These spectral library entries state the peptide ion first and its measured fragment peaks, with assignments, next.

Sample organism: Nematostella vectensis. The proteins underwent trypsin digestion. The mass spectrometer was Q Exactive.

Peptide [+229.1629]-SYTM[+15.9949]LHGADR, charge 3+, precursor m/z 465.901
102.037 2
107.049 3
110.071 100 H immonium
112.086 5 R-NH3 immonium
115.086 2
116.070 3
136.075 9 Y immonium
158.055 2
166.060 2
175.118 49 y1
195.087 6 int HG
223.154 2 int LH-CO
230.169 7 cleaved tag
234.123 3
244.092 2 int GAD
251.149 3 int LH
255.107 2
266.123 2 int HGA
272.170 2
273.118 6 y2-NH3
289.206 5 a1
290.145 2 y2
315.176 6
317.200 8 b1
361.181 5 y3
381.150 4 int HGAD
383.165 2
398.176 2
401.176 4 y4-NH3
418.202 73 y4
452.268 7 a2
480.263 15 b2
495.228 2
497.290 3
537.248 2 y5-H2O
537.285 5
553.316 6 a3
555.261 77 y5
563.300 23 b3-H2O
581.310 30 b3
598.336 2
620.318 2
633.308 3
636.352 5
646.336 6
664.347 29 b4-CH4SO
668.344 10 y6
710.334 4 b4-H2O
725.365 6
728.345 11 b4
731.426 2
749.436 8
751.380 4 y7-CH4SO
777.430 12 b5-CH4SO
809.386 4
813.434 2 a5
841.429 3 b5
852.427 3 y8-CH4SO
886.494 3
931.467 9
971.510 2 b7-CH4SO
1157.574 2 b9-CH4SO
1313.674 2
1331.684 13
Conf.: 99%

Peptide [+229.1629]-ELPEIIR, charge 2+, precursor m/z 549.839
102.055 5 E immonium
110.071 28
112.087 6 R-NH3 immonium
115.086 5
116.070 8
120.080 15
136.075 8
156.112 9
158.092 16 y1-NH3
166.060 2
175.118 100 y1
175.155 3
183.054 10
188.159 3
195.086 3
199.180 4 int II-CO
216.135 4
224.117 5
227.102 10 int PE
227.174 3 int II
230.169 24 cleaved tag
239.113 3
258.097 3
271.175 15 y2-NH3
275.124 5
277.149 2
285.177 5
288.202 14 y2
306.158 3
307.117 4
324.144 11
331.216 11 a1
340.185 14 int LPE
359.211 37 b1
384.259 3 y3-NH3
401.285 23 y3
425.274 3
444.300 8 a2
453.269 4 int LPEI
472.295 42 b2
488.205 6
525.297 3
531.291 3
540.831 4 precursor-H2O^2+
553.291 7
569.346 3 b3
610.353 5 y5-NH3
627.380 23 y5
666.374 4
670.394 11 a4
694.349 4
698.389 80 b4
723.439 2 y6-NH3
740.463 30 y6
783.478 13 a5
795.414 3
811.472 43 b5
841.416 3
869.506 9
924.558 7 b6
940.542 5
941.543 65
942.461 5
1079.522 5
Conf.: 99%